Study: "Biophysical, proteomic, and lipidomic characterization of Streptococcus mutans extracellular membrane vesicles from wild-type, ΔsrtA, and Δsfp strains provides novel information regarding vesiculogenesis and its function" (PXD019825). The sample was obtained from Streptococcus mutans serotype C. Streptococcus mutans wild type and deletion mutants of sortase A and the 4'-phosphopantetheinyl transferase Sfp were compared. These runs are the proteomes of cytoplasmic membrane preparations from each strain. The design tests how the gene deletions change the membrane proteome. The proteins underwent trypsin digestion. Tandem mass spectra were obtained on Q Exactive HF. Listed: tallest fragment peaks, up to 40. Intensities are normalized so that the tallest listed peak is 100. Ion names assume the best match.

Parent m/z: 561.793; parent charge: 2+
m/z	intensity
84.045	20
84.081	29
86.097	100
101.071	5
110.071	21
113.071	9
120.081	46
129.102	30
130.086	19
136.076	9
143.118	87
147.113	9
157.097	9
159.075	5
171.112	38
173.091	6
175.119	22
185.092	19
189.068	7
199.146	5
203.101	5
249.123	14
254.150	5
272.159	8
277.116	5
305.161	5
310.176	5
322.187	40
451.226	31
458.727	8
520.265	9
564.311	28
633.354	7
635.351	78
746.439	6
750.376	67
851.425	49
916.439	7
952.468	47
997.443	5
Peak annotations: y1 +R (175.119), y2 +F (322.187), y3 +E (451.226), y4 +I (564.311), y5 +A (635.351), y6 +D (750.376), y7 +T (851.425), y8 +T (952.468), b2 +GL (171.112), b3 +T (272.159), y2-NH3 (305.161), b3-H2O (254.150), a2 (143.118), internal TT-H2O (185.092), internal TT (203.101), internal EF-CO (249.123), internal EF (277.116), imm. E-H2O (84.045), imm. L/I (86.097), imm. F (120.081)
Leading candidate: GLTTDAIEFR (very strong, 99%)
Mods: none; Formula: C49H79N13O17; Calculated monoisotopic mass: 1121.5717 Da; Explained intensity: 77%; Backbone bonds with an ion: 8 of 9; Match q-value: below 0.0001; Protein: Glycine--tRNA ligase beta subunit (glyS, Q8CWY5)